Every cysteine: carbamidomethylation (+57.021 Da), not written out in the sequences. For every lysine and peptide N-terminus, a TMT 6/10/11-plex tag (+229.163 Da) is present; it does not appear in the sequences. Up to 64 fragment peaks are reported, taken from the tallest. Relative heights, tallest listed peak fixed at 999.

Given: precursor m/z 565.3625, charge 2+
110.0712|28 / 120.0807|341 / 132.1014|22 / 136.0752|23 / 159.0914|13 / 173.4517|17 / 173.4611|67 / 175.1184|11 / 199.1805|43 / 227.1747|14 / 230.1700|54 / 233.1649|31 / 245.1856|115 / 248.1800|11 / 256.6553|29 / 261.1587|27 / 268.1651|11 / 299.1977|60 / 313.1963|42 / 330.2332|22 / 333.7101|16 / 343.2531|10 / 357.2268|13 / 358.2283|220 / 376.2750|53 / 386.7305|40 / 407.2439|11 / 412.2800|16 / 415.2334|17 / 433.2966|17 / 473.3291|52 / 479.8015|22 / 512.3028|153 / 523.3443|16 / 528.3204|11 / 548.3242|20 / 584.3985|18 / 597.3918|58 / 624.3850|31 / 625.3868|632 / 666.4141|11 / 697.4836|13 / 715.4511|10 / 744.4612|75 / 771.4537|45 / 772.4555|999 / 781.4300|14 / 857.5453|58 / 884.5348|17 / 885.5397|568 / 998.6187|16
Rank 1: QPGIFLIL
Posterior probability: 99%
Other candidates: none found
PTMs: only the fixed ones
Calculated monoisotopic mass: 1128.7110 Da
Mass error: -0.5 ppm
Matched intensity: 81%
Bonds covered: 6 of 7
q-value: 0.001
Order not shown by the fragments: P2-G3
Ion assignments: Imm-F = 120.0807 | y1 = 132.1014 | y2-H2O = 227.1747 | whole tag = 230.1700 | int(IF-CO) = 233.1649 | y2 = 245.1856 | int(IF) = 261.1587 | int(PGI) = 268.1651 | a1 = 330.2332 | b1 = 358.2283 | int(PGIF) = 415.2334 | b3 = 512.3028 | int(PGIFL) = 528.3204 | a4 = 597.3918 | b4 = 625.3868 | a5 = 744.4612 | b5 = 772.4555 | a6 = 857.5453 | b6 = 885.5397 | b7 = 998.6187

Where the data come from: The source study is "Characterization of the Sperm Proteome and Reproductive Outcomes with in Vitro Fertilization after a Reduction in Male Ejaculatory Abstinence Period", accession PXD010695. The material is from Homo sapiens. Conditions of this sample: material: sperm from semen; clinical group: normal. The protease here was trypsin. The peptide ions were fragmented by HCD; the mass spectrometer was Orbitrap Fusion.